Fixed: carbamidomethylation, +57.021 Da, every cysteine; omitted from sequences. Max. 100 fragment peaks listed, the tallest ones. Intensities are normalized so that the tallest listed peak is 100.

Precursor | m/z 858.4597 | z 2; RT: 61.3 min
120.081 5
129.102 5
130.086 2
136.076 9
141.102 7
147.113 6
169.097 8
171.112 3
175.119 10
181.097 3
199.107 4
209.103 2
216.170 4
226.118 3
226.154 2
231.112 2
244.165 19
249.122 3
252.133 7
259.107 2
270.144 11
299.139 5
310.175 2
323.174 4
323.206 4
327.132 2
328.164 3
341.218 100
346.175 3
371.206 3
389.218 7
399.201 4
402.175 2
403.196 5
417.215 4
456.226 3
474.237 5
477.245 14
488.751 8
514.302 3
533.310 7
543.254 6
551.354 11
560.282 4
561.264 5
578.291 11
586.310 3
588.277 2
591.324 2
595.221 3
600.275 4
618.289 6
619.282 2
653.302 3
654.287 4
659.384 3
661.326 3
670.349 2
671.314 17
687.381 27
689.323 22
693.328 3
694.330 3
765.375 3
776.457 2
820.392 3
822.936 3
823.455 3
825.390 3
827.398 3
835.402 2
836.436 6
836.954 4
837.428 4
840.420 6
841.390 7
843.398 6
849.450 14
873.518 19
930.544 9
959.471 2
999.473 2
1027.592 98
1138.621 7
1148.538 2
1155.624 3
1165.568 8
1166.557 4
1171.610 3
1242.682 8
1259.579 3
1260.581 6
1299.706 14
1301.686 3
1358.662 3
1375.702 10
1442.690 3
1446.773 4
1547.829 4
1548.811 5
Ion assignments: 120.081 is imm. F | 129.102 is y1-H2O+ | 130.086 is y1-NH3+ | 141.102 is a2+ | 147.113 is y1+ | 169.097 is b2+ | 171.112 is internal-PT-CO | 181.097 is internal-PT-H2O | 199.107 is internal-PT | 226.118 is internal-QP | 226.154 is y2-H2O+ | 231.112 is internal-TF-H2O | 244.165 is y2+ | 249.122 is internal-TF | 252.133 is b3-H2O+ | 270.144 is b3+ | 323.174 is internal-PPQ | 323.206 is y3-H2O+ | 328.164 is internal-PTF-H2O | 341.218 is y3+ | 346.175 is internal-PTF | 389.218 is a4+ | 399.201 is b4-H2O+ | 403.196 is internal-PTFG | 417.215 is b4+ | 456.226 is b5-H2O+ | 474.237 is b5+ | 477.245 is internal-PGPPQ | 514.302 is y10++ | 533.310 is internal-PPQPL | 543.254 is b6-H2O+ | 551.354 is y5+ | 561.264 is b6+ | 618.289 is internal-PTFGSQ | 661.326 is a7+ | 671.314 is b7-H2O+ | 689.323 is b7+ | 776.457 is y7+ | 822.936 is y16++ | 825.390 is b9-H2O+ | 843.398 is b9+ | 849.450 is p-H2O++ | 873.518 is y8+ | 930.544 is y9+ | 1027.592 is y10+ | 1138.621 is y11-NH3+ | 1148.538 is b12-NH3+ | 1165.568 is b12+ | 1242.682 is y12+ | 1299.706 is y13+ | 1358.662 is b14-NH3+ | 1375.702 is b14+ | 1446.773 is y14+ | 1547.829 is y15+
Putative peptide: APTFGSQPGPPQPLPPK
Certainty: 99%
Competing matches: none found
Modified residues: none; Calculated monoisotopic mass: 1714.9043 Da; Precursor error: +0.3 ppm; Share of listed intensity explained: 73%; From protein: SEC24 homolog C, COPII coat complex component (Sec24c, G3X972); Protein positions: 305-321; Neutral mass: 1714.905 Da; Peptide ends: one end was not made by the enzyme; Stretches of unproven order: P11-Q12, P13-L14

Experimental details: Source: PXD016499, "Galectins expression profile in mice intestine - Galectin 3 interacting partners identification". Sample from Mus musculus. Sample conditions: strain: C57BL/6; material: jejunum enterocytes. The enzyme used for digestion was trypsin. Precursor fragmentation: HCD.